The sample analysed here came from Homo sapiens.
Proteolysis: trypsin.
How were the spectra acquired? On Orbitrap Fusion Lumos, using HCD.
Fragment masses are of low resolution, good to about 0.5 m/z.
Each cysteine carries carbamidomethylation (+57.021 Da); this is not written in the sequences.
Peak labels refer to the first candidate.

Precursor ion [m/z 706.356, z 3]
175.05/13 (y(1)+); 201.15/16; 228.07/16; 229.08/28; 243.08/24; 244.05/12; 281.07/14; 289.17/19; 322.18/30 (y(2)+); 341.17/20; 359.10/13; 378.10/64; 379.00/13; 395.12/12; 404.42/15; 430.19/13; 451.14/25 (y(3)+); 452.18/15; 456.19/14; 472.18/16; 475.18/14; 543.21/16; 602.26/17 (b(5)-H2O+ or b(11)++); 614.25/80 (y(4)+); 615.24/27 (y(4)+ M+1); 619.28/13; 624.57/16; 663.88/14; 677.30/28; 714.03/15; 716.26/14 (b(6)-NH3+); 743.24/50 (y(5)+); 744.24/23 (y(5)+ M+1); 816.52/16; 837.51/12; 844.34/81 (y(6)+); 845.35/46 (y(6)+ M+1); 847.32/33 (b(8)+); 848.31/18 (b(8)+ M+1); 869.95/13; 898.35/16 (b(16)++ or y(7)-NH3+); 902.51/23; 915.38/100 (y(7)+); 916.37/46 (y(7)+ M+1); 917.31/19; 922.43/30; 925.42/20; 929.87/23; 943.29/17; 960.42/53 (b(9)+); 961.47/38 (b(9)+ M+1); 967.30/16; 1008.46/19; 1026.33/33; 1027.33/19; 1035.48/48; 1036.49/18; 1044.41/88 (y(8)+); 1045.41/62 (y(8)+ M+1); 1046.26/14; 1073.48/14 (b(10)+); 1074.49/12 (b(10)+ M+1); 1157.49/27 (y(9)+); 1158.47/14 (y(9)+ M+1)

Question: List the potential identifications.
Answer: DKQFTIGGLLEATEYEFR
Confidence: almost certain

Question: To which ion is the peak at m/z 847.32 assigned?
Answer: Ion: b(8)+. m/z: 847.32. Corresponds to the first 8 residues (DKQFTIGG), charge 1+.

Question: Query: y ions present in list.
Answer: y1, y2, y3, y4, y5, y6, y7, y8 and y9.